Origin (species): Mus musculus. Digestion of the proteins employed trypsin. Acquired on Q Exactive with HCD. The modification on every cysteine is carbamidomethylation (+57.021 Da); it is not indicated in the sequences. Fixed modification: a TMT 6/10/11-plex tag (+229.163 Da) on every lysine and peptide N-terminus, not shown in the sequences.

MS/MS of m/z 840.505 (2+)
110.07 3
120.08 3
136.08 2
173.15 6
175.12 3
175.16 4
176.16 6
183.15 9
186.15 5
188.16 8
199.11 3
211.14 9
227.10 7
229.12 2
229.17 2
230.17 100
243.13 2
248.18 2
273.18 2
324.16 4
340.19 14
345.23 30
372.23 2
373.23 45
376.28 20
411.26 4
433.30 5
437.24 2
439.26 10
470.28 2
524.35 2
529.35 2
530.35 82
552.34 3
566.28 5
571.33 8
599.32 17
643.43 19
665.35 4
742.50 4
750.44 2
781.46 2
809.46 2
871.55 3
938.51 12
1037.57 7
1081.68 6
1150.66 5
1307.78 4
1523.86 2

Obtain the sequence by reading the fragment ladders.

The precursor sits at m/z 840.505 with charge 2+, so the neutral mass is 1678.995 Da.

The y-ion series, read from the C-terminus, with a start of 19.018 (water plus a proton):
y1 376.28: +357.26 = K(+229.16)
y2 433.30: +57.02 = G
y3 530.35: +97.05 = P
y4 643.43: +113.08 = L/I
y5 742.50: +99.07 = V
y6 871.55: +129.05 = E
y8 1081.68: +210.13 = a gap, perhaps L/I + P
y10 1307.78: +226.10 = a gap, perhaps E + P
Whole peptide (MH+) minus the last y ion: 372.22 = E(+14.02) with the terminal +229.16

b ladder (N-terminus first), start = proton (1.007):
b1 373.23: +372.22 = E(+14.02) with the terminal +229.16
b2 470.28: +97.05 = P
b3 599.32: +129.04 = E
b5 809.46: +210.14 = a gap, perhaps L/I + P
b6 938.51: +129.05 = E
b7 1037.57: +99.06 = V
b8 1150.66: +113.09 = L/I
Last b ion to whole peptide (MH+, less water): 511.33 = an unread stretch

These steps get as far as E(me)PE<gap 210.14>EVLPGK, leaving the gaps open. Any L could be I.

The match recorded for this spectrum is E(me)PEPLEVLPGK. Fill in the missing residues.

Gap 210.14 -> PL (210.137)
The peptide's calculated mass is 1678.991 Da.

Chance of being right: 90%
Fragment assignments:
- 183.15: int PL-28
- 199.11: int PE-28
- 211.14: int PL
- 227.10: int PE
- 229.12: int EV
- 230.17: whole tag
- 243.13: int LE
- 324.16: int PEP
- 340.19: int EPL
- 345.23: a1
- 373.23: b1
- 376.28: y1
- 433.30: y2
- 437.24: int PEPL
- 439.26: int PLEV
- 470.28: b2
- 530.35: y3
- 552.34: int PLEVL
- 566.28: int PEPLE
- 571.33: a3
- 599.32: b3
- 643.43: y4
- 665.35: int PEPLEV
- 742.50: y5
- 781.46: a5
- 809.46: b5
- 871.55: y6
- 938.51: b6
- 1037.57: b7
- 1081.68: y8
- 1150.66: b8
- 1307.78: y10